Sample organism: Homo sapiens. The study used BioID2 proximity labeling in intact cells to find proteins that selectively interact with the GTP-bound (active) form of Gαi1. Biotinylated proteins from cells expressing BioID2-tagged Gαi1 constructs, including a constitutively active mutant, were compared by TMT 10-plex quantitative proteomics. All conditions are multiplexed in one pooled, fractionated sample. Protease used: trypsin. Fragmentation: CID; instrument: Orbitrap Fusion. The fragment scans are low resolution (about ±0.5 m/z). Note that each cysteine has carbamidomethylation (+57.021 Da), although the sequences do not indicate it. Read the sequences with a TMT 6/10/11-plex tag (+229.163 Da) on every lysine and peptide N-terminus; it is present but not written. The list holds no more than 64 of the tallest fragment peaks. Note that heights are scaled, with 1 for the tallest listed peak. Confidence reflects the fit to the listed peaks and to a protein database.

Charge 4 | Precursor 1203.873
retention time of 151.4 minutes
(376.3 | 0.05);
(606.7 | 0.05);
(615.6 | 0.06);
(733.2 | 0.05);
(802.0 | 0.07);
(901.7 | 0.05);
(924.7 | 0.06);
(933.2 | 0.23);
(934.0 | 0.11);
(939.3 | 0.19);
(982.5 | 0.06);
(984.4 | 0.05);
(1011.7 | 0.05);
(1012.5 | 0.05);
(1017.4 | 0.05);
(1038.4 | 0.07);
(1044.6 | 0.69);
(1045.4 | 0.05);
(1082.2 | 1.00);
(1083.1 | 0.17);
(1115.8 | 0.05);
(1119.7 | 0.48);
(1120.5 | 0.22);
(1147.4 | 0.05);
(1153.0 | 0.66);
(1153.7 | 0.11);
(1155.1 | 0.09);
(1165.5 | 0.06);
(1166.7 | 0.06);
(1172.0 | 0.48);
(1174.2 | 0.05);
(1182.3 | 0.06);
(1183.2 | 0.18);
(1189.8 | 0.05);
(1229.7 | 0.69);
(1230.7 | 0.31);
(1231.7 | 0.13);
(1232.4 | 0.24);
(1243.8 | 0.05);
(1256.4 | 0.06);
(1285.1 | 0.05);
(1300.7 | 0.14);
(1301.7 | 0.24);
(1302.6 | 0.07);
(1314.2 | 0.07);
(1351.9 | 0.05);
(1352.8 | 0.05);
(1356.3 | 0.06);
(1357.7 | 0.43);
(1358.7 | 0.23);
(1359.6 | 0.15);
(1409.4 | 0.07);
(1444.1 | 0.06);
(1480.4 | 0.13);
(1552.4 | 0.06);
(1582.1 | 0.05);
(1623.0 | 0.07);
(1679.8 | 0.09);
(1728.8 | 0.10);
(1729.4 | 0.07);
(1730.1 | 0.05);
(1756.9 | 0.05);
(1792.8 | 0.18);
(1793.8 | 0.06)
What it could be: {"GDQIGSYFGSVLCSVDVDKDTITDVLLVGAPMYM[Oxidation]SDLK": "45%", "GDQIGSYFGSVLCSVDVDKDTITDVLLVGAPM[Oxidation]YMSDLK": "15%"}
Precursor neutral mass: 4811.463 Da
What each peak is (best match): 376.3 (y1), 934.0 (y21³⁺), 1038.4 (y24³⁺), 1155.1 (y19-H2O²⁺), 1229.7 (y8), 1230.7 (y8 iso1), 1243.8 (b19²⁺), 1300.7 (y9), 1351.9 (b21²⁺), 1357.7 (y10), 1358.7 (y10 iso1), 1728.8 (b28²⁺), 1756.9 (b29²⁺), 1792.8 (b30²⁺)